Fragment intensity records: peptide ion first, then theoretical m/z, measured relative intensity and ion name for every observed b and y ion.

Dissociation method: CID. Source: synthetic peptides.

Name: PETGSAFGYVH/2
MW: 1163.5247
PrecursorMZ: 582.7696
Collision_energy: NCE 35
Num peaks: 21
227.103 26 b(2)
255.145 6 y(2)
328.150 13 b(3)
385.172 4 b(4)
418.208 6 y(3)
419.198 2 y(8)++
469.722 4 y(9)++
472.204 6 b(5)
475.230 27 y(4)
534.243 2 y(10)++
543.241 8 b(6)
622.298 26 y(5)
690.309 8 b(7)
693.336 17 y(6)
747.331 5 b(8)
780.367 15 y(7)
837.389 31 y(8)
910.394 6 b(9)
938.437 100 y(9)
1009.463 25 b(10)
1067.479 8 y(10)

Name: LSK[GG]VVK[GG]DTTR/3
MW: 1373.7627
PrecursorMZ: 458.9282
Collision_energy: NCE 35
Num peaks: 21
175.119 3 y(1)
201.123 16 b(2)
271.668 2 b(4)++
276.167 8 y(2)
321.203 4 b(5)++
367.693 84 y(5)++
377.214 28 y(3)
417.227 78 y(6)++
442.272 76 b(6)++
443.261 19 b(3)
466.762 7 y(7)++
492.241 87 y(4)
499.785 15 b(7)++
542.330 25 b(4)
550.309 15 b(8)++
587.831 100 y(8)++
600.833 2 b(9)++
631.347 93 y(9)++
641.398 37 b(5)
734.379 13 y(5)
833.448 3 y(6)

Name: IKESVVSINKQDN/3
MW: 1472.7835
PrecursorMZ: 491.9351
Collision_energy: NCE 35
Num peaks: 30
229.634 4 b(4)++
242.186 9 b(2)
248.088 6 y(2)
279.168 3 b(5)++
309.646 9 y(5)++
328.703 23 b(6)++
366.188 25 y(6)++
371.229 3 b(3)
372.219 10 b(7)++
376.146 5 y(3)
409.704 42 y(7)++
428.761 23 b(8)++
458.261 5 b(4)
459.238 42 y(8)++
485.782 21 b(9)++
504.241 15 y(4)
508.772 3 y(9)++
549.830 9 b(10)++
552.288 3 y(10)++
557.329 20 b(5)
613.859 16 b(11)++
616.810 8 y(11)++
618.284 100 y(5)
656.398 35 b(6)
671.372 87 b(12)++
680.857 8 y(12)++
731.368 11 y(6)
743.430 21 b(7)
818.400 20 y(7)
856.514 5 b(8)

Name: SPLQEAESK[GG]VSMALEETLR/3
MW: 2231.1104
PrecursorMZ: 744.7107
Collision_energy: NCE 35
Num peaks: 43
259.650 3 y(4)++
288.203 15 y(2)
298.176 11 b(3)
324.172 4 y(5)++
380.714 7 y(6)++
389.251 20 y(3)
416.232 2 y(7)++
426.235 14 b(4)
481.752 30 y(8)++
518.293 52 y(4)
525.268 8 y(9)++
542.767 10 b(9)++
555.277 34 b(5)
574.803 15 y(10)++
592.301 15 b(10)++
626.314 30 b(6)
635.817 19 b(11)++
647.336 100 y(5)
695.872 13 y(11)++
701.338 44 b(12)++
736.856 5 b(13)++
755.357 39 b(7)
760.420 91 y(6)
793.398 22 b(14)++
803.909 14 y(13)++
831.457 89 y(7)
839.427 23 y(14)++
842.389 26 b(8)
857.919 25 b(15)++
903.949 40 y(15)++
922.441 13 b(16)++
962.498 50 y(8)
967.978 21 y(16)++
972.965 13 b(17)++
1024.520 15 y(17)++
1029.507 7 b(18)++
1049.530 90 y(9)
1073.046 5 y(18)++
1084.527 10 b(9)
1148.598 16 y(10)
1183.595 13 b(10)
1270.627 5 b(11)
1401.668 2 b(12)